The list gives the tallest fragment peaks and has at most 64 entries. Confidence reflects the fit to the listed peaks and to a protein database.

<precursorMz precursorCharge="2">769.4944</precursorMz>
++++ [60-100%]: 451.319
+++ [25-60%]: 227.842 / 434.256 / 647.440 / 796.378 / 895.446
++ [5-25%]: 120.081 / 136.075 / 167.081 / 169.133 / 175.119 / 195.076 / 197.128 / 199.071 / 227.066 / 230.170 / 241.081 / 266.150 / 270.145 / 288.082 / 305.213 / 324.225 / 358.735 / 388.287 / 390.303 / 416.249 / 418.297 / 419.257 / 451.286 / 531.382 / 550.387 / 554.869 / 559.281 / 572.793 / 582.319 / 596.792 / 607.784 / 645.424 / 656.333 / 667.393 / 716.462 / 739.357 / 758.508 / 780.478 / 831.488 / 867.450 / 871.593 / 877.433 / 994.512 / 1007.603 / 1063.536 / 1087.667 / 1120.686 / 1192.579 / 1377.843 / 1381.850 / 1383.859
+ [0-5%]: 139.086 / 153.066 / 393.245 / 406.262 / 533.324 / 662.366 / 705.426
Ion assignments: tag ion = 305.21 | a1 = 390.30 | b1 = 418.30 | y1 = 451.32 | b2 = 531.38 | b3 = 645.42 | y3 = 667.39 | b4 = 758.51 | y4 = 780.48 | b5 = 871.59 | y6 = 1007.60 | b7 = 1087.67 | y7 = 1120.69
Suggested sequence: [TMTpro]-IINILTDK[TMTpro] (firm, 99%)
Cleavages seen: 6 of 7
Species: Homo sapiens
Precursor neutral mass: 1536.974 Da

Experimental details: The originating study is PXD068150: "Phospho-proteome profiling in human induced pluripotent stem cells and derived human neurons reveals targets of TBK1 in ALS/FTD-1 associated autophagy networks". The origin of the sample is Homo sapiens. Conditions of this sample: method: TMTpro 18-plex, Orbitrap HCD MS2. Proteins were digested with trypsin. For these spectra the fragmentation method was HCD.